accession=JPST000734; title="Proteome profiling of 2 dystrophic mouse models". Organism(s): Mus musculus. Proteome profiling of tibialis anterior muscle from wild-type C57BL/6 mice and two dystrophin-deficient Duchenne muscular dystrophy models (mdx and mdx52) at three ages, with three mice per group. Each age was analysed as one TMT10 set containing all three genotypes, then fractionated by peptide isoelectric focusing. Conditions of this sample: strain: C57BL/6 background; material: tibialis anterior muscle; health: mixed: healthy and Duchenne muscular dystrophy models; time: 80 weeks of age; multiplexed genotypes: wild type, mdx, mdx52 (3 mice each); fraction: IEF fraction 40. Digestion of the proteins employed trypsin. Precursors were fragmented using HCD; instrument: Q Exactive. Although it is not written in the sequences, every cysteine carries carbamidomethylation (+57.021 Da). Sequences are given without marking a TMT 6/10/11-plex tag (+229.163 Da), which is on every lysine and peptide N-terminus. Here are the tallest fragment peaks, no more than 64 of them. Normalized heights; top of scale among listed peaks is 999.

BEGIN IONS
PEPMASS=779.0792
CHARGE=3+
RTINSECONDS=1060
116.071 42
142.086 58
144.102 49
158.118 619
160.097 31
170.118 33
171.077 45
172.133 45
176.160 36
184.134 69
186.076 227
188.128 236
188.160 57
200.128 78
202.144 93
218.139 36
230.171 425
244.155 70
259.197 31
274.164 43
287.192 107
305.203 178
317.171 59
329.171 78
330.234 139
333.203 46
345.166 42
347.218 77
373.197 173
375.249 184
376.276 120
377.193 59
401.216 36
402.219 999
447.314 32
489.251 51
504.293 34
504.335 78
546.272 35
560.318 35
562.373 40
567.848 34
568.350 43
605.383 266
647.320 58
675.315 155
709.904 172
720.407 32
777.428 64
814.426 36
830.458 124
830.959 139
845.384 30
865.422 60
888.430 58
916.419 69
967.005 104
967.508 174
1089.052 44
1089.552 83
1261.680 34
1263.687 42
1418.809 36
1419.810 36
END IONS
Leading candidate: GDSGAPGKDGVAEPPQK and a calcium ion in place of two protons (+37.947 Da), position not fixed by the fragments
Est. probability: 0.40
Measured neutral mass: 2334.216 Da
Annotated peaks: [(376.276, "y1"), (504.335, "y2"), (865.422, "y5"), (967.508, "y15++"), (287.192, "b1"), (402.219, "b2"), (489.251, "b3"), (546.272, "b4"), (244.155, "y2-NH3++"), (259.197, "a1"), (230.171, "tag ion")]